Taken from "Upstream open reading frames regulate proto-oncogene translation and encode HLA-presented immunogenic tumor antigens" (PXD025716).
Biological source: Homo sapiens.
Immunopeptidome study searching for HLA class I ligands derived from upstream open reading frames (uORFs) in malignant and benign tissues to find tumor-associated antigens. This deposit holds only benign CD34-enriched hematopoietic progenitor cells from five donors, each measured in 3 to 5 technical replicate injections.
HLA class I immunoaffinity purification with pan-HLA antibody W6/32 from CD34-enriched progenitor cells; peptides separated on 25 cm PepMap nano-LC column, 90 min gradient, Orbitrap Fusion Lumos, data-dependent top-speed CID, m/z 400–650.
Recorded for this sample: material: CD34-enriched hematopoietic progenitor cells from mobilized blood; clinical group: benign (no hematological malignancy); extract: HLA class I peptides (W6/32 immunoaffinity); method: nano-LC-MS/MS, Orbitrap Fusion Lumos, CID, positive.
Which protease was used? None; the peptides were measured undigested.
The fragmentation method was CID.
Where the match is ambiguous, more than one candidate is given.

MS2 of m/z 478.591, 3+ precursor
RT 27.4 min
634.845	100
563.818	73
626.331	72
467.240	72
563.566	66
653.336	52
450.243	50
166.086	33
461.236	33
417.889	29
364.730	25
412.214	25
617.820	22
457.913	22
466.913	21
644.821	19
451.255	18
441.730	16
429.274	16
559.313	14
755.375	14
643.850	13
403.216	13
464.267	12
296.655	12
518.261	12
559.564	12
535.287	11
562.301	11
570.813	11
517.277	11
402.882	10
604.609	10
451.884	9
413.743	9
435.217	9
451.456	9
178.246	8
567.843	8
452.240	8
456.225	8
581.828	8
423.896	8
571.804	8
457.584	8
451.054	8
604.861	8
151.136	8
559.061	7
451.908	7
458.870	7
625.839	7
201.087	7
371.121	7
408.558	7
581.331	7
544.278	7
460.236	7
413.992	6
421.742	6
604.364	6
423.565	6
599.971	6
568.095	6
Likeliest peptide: KYKDKKWYQF (99%)
Mods: none
Monoisotopic mass: 1432.7503 Da
Matched intensity: 36%
Backbone bonds with an ion: 5 of 9
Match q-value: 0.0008
Order taken from the database: K3-D4, K5-Y8
Explained peaks: 166.086 y(1), 450.243 y(6)^2, 571.804 y(8)^2, 653.336 y(9)^2, 535.287 b(4), 570.813 b(8)^2, 634.845 b(9)^2, 441.730 y(6)-NH3^2, 644.821 y(9)-NH3^2, 517.277 b(4)-H2O, 518.261 b(4)-NH3, 562.301 b(8)-NH3^2, 625.839 b(9)-H2O^2, 626.331 b(9)-NH3^2